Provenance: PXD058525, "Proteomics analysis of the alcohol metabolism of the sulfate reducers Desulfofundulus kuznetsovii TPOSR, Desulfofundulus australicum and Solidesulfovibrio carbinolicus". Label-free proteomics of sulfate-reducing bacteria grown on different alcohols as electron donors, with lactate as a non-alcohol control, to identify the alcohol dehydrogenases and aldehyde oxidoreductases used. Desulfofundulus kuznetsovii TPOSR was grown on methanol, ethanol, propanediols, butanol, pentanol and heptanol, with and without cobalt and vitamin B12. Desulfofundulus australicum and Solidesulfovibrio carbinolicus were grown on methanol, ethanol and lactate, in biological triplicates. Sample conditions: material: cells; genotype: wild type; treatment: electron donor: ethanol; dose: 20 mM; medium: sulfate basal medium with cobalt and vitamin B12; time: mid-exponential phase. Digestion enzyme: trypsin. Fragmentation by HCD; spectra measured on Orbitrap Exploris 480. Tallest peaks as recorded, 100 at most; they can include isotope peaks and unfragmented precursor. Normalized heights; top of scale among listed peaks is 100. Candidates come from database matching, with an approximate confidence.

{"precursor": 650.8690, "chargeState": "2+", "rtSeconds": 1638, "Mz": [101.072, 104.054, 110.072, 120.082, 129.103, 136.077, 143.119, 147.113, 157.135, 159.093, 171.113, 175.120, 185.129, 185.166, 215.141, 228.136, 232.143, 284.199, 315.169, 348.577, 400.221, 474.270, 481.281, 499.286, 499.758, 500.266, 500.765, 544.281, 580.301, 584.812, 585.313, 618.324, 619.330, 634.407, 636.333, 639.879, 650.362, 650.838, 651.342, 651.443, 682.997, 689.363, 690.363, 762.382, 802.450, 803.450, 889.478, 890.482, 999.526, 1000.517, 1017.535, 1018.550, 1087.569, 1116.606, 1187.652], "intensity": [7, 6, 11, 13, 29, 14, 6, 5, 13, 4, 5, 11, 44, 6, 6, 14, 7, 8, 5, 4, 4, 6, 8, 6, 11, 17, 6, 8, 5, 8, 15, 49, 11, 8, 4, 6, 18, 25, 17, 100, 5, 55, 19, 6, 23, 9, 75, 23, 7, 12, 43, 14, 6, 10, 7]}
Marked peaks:
| m/z | ion |
|---|---|
| 175.120 | y1+ +R |
| 232.143 | y2+ +G |
| 474.270 | y4+ +LE |
| 618.324 | y6+ +GS |
| 689.363 | y7+ +A |
| 802.450 | y8+ +L |
| 889.478 | y9+ +S |
| 1017.535 | y10+ +Q |
| 1116.606 | y11+ +V |
| 1187.652 | y12+ +A |
| 185.129 | b2+ +IA |
| 284.199 | b3+ +V |
| 499.286 | b5+ +QS |
| 544.281 | y5-NH3+ |
| 999.526 | y10-H2O+ |
| 1000.517 | y10-NH3+ |
| 500.266 | y10-H2O++ |
| 585.313 | y12-H2O++ |
| 481.281 | b5-H2O+ |
| 157.135 | a2+ |
| 143.119 | internal AV-CO |
| 171.113 | internal AV |
| 228.136 | internal VQ |
| 315.169 | internal VQS |
| 400.221 | internal QSLA |
| 101.072 | imm Q |
| 500.765 | y10-H2O++ M+1 |
| 619.330 | y6+ M+1 |
| 690.363 | y7+ M+1 |
| 803.450 | y8+ M+1 |
| 890.482 | y9+ M+1 |
Putative peptide: IAVQSLAGSLEGR
Reliability: 99%
Modifications: none | Formula: C55H97N17O19 | Bond coverage: 10 of 12 | Order not shown by the fragments: G8-S9, L10-E11